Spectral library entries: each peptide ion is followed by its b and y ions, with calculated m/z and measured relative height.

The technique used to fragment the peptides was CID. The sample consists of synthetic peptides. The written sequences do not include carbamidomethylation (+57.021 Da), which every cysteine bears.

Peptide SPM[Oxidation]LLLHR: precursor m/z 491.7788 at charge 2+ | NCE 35
175.119 -> I=316 "y1"
185.092 -> I=105 "b2"
312.178 -> I=526 "y2"
332.127 -> I=105 "b3"
399.736 -> I=842 "y6++"
425.262 -> I=1000 "y3"
445.212 -> I=316 "b4"
448.263 -> I=947 "y7++"
538.346 -> I=737 "y4"
558.296 -> I=316 "b5"
651.430 -> I=526 "y5"
671.380 -> I=211 "b6"
798.465 -> I=316 "y6"
808.439 -> I=263 "b7"

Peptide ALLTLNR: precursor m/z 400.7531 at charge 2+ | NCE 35
175.119 -> I=30 "y1"
185.128 -> I=390 "b2"
289.162 -> I=80 "y2"
298.213 -> I=240 "b3"
308.692 -> I=240 "y5++"
365.235 -> I=30 "y6++"
503.294 -> I=520 "y4"
512.344 -> I=50 "b5"
616.378 -> I=1000 "y5"
626.387 -> I=10 "b6"

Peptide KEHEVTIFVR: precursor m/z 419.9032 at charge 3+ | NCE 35
175.119 -> I=280 "y1"
198.106 -> I=10 "b3++"
211.132 -> I=90 "y3++"
258.145 -> I=10 "b2"
262.627 -> I=150 "b4++"
267.674 -> I=210 "y4++"
274.187 -> I=250 "y2"
312.161 -> I=900 "b5++"
318.197 -> I=150 "y5++"
362.685 -> I=620 "b6++"
367.732 -> I=50 "y6++"
395.204 -> I=140 "b3"
421.256 -> I=100 "y3"
432.253 -> I=10 "y7++"
492.761 -> I=120 "b8++"
500.782 -> I=40 "y8++"
524.246 -> I=220 "b4"
534.340 -> I=690 "y4"
542.295 -> I=20 "b9++"
565.304 -> I=70 "y9++"
623.315 -> I=190 "b5"
635.388 -> I=1000 "y5"
724.362 -> I=150 "b6"
734.456 -> I=50 "y6"
837.446 -> I=30 "b7"

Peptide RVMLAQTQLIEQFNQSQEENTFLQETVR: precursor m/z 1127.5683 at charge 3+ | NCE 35
373.214 -> I=49 "y6++"
375.235 -> I=123 "y3"
387.217 -> I=74 "b3"
400.726 -> I=25 "b7++"
446.748 -> I=12 "y7++"
464.755 -> I=49 "b8++"
500.301 -> I=86 "b4"
504.278 -> I=333 "y4"
521.297 -> I=173 "b9++"
554.293 -> I=37 "y9++"
571.338 -> I=136 "b5"
577.839 -> I=62 "b10++"
618.815 -> I=62 "y10++"
632.336 -> I=568 "y5"
642.361 -> I=49 "b11++"
683.336 -> I=37 "y11++"
699.397 -> I=309 "b6"
706.390 -> I=99 "b12++"
745.420 -> I=876 "y6"
747.365 -> I=111 "y12++"
779.924 -> I=161 "b13++"
790.881 -> I=49 "y13++"
800.445 -> I=111 "b7"
836.946 -> I=136 "b14++"
854.910 -> I=235 "y14++"
892.489 -> I=815 "y7"
900.975 -> I=370 "b15++"
911.932 -> I=185 "y15++"
928.503 -> I=370 "b8"
944.491 -> I=296 "b16++"
985.466 -> I=173 "y16++"
993.536 -> I=593 "y8"
1008.520 -> I=383 "b17++"
1041.587 -> I=580 "b9"
1049.495 -> I=271 "y17++"
1073.042 -> I=691 "b18++"
1107.579 -> I=839 "y9"
1114.017 -> I=222 "y18++"
1137.563 -> I=136 "b19++"
1154.671 -> I=1000 "b10"
1170.559 -> I=198 "y19++"
1194.584 -> I=519 "b20++"
1227.101 -> I=136 "y20++"
1236.622 -> I=753 "y10"
1245.108 -> I=185 "b21++"
1283.714 -> I=568 "b11"
1291.130 -> I=247 "y21++"
1318.642 -> I=420 "b22++"
1341.654 -> I=136 "y22++"
1365.664 -> I=568 "y11"
1375.184 -> I=704 "b23++"
1405.683 -> I=111 "y23++"
1411.773 -> I=346 "b12"
1439.214 -> I=556 "b24++"
1441.202 -> I=99 "y24++"
1493.723 -> I=247 "y12"
1497.744 -> I=173 "y25++"
1503.735 -> I=605 "b25++"
1554.259 -> I=62 "b26++"
1558.841 -> I=259 "b13"
1563.264 -> I=148 "y26++"
1580.755 -> I=407 "y13"
1603.793 -> I=420 "b27++"
1612.798 -> I=49 "y27++"
1672.884 -> I=185 "b14"
1708.814 -> I=49 "y14"
1800.943 -> I=111 "b15"
1822.857 -> I=123 "y15"
1969.925 -> I=37 "y16"

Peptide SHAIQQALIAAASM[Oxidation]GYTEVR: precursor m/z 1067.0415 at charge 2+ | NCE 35
403.230 -> I=40 "y3"
409.219 -> I=20 "b4"
504.278 -> I=70 "y4"
537.278 -> I=80 "b5"
642.816 -> I=10 "y12++"
665.337 -> I=70 "b6"
667.341 -> I=30 "y5"
724.362 -> I=160 "y6"
733.875 -> I=30 "b15++"
734.877 -> I=20 "y14++"
736.374 -> I=80 "b7"
849.458 -> I=480 "b8"
865.930 -> I=30 "b17++"
871.398 -> I=190 "y7"
919.477 -> I=50 "y17++"
954.996 -> I=100 "y18++"
958.430 -> I=550 "y8"
962.542 -> I=750 "b9"
1029.467 -> I=460 "y9"
1033.579 -> I=540 "b10"
1100.504 -> I=500 "y10"
1104.616 -> I=380 "b11"
1171.541 -> I=1000 "y11"
1175.653 -> I=370 "b12"
1262.685 -> I=80 "b13"
1284.625 -> I=390 "y12"
1397.709 -> I=290 "y13"
1409.721 -> I=10 "b14"
1466.742 -> I=30 "b15"
1468.746 -> I=220 "y14"
1596.805 -> I=100 "y15"
1629.805 -> I=70 "b16"
1724.864 -> I=220 "y16"
1730.853 -> I=50 "b17"
1837.948 -> I=100 "y17"
1859.896 -> I=80 "b18"
1908.985 -> I=100 "y18"
1958.964 -> I=160 "b19"

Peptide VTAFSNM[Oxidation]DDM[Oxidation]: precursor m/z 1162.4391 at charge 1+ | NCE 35
396.107 -> I=30 "y3"
506.261 -> I=20 "b5"
543.143 -> I=180 "y4"
620.304 -> I=100 "b6"
657.185 -> I=430 "y5"
744.217 -> I=610 "y6"
767.339 -> I=170 "b7"
882.366 -> I=370 "b8"
891.286 -> I=840 "y7"
962.323 -> I=820 "y8"
997.393 -> I=1000 "b9"
1063.371 -> I=210 "y9"

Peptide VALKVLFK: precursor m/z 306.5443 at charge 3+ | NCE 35
171.113 -> I=140 "b2"
253.670 -> I=40 "y4++"
256.184 -> I=10 "b5++"
294.181 -> I=30 "y2"
317.718 -> I=20 "y5++"
374.260 -> I=1000 "y6++"
407.265 -> I=30 "y3"
409.779 -> I=940 "y7++"
506.334 -> I=40 "y4"

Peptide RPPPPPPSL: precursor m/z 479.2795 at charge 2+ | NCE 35
224.637 -> I=20 "b4++"
254.161 -> I=1000 "b2"
273.163 -> I=40 "b5++"
316.187 -> I=20 "y3"
321.690 -> I=130 "b6++"
351.214 -> I=20 "b3"
370.216 -> I=160 "b7++"
413.239 -> I=220 "y4"
448.267 -> I=40 "b4"
510.292 -> I=60 "y5"
545.319 -> I=50 "b5"
607.345 -> I=20 "y6"
642.372 -> I=20 "b6"
704.398 -> I=860 "y7"
826.457 -> I=30 "b8"

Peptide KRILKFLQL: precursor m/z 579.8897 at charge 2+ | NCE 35
260.160 -> I=99 "y2"
285.203 -> I=70 "b2"
320.237 -> I=28 "b5++"
373.245 -> I=42 "y3"
381.250 -> I=14 "y6++"
393.771 -> I=42 "b6++"
398.287 -> I=42 "b3"
437.792 -> I=14 "y7++"
450.313 -> I=169 "b7++"
511.371 -> I=183 "b4"
514.342 -> I=1000 "b8++"
515.842 -> I=169 "y8++"
520.313 -> I=42 "y4"
639.466 -> I=352 "b5"
648.408 -> I=70 "y5"
761.492 -> I=28 "y6"
786.535 -> I=183 "b6"
874.576 -> I=56 "y7"
899.619 -> I=521 "b7"

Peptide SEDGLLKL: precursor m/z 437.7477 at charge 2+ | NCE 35
132.102 -> I=140 "y1"
217.082 -> I=470 "b2"
243.686 -> I=30 "y4++"
260.197 -> I=290 "y2"
332.109 -> I=130 "b3"
372.200 -> I=230 "b7++"
373.281 -> I=180 "y3"
389.130 -> I=30 "b4"
394.232 -> I=20 "y7++"
486.365 -> I=40 "y4"
502.214 -> I=100 "b5"
543.386 -> I=140 "y5"
615.298 -> I=410 "b6"
658.413 -> I=1000 "y6"
743.393 -> I=550 "b7"
787.456 -> I=10 "y7"

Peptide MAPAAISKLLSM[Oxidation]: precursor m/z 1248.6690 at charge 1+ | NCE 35
442.212 -> I=50 "b5"
479.253 -> I=50 "y4"
555.296 -> I=150 "b6"
607.348 -> I=40 "y5"
642.328 -> I=80 "b7"
694.380 -> I=150 "y6"
770.423 -> I=130 "b8"
807.464 -> I=90 "y7"
878.502 -> I=30 "y8"
883.507 -> I=680 "b9"
949.539 -> I=20 "y9"
996.591 -> I=1000 "b10"
1046.591 -> I=270 "y10"
1083.623 -> I=980 "b11"
1117.629 -> I=30 "y11"

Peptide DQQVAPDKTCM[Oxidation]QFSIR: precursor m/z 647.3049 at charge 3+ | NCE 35
244.093 -> I=70 "b2"
372.151 -> I=110 "b3"
375.235 -> I=10 "y3"
471.220 -> I=170 "b4"
479.218 -> I=10 "y7++"
522.303 -> I=10 "y4"
542.257 -> I=120 "b5"
572.259 -> I=20 "b10++"
593.789 -> I=10 "y9++"
639.310 -> I=10 "b6"
699.829 -> I=590 "y11++"
735.347 -> I=1000 "y12++"
783.340 -> I=10 "b13++"
784.882 -> I=440 "y13++"
797.397 -> I=10 "y6"
848.911 -> I=410 "y14++"